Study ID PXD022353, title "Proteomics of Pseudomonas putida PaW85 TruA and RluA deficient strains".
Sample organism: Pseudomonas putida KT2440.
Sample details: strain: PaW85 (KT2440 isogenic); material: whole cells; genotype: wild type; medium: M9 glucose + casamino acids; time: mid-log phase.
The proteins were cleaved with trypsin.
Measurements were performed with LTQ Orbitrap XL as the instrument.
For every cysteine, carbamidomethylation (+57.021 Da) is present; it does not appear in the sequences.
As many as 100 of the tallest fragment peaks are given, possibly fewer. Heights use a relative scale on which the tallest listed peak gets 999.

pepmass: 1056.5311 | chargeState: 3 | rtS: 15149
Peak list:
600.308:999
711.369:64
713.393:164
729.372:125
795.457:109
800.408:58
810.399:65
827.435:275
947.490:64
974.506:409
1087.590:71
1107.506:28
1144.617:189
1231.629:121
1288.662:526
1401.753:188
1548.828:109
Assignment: LAETGSAVAFCPTSNLFLGSGLFNLPQAER
Reliability: very likely, 90%
Lower-ranked matches: none in contention
Calculated monoisotopic mass: 3166.5757 Da
Error: -1.3 ppm
Share of listed intensity explained: 97%
Cleavages seen: 14 of 29
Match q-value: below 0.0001
Protein match: Guanine deaminase (guaD, Q88F18)
Protein positions: 284-313
Taxon: Pseudomonas putida
Observed mass: 3166.571 Da
Fragment ions: 600.308 = y_5, 713.393 = y_6, 827.435 = y_7, 974.506 = y_8, 1087.590 = y_9, 1144.617 = y_10, 1231.629 = y_11, 1288.662 = y_12, 1401.753 = y_13, 1548.828 = y_14, 729.372 = b_8, 800.408 = b_9, 947.490 = b_10, 1107.506 = b_11, 810.399 = y_7-NH3, 711.369 = b_8-H2O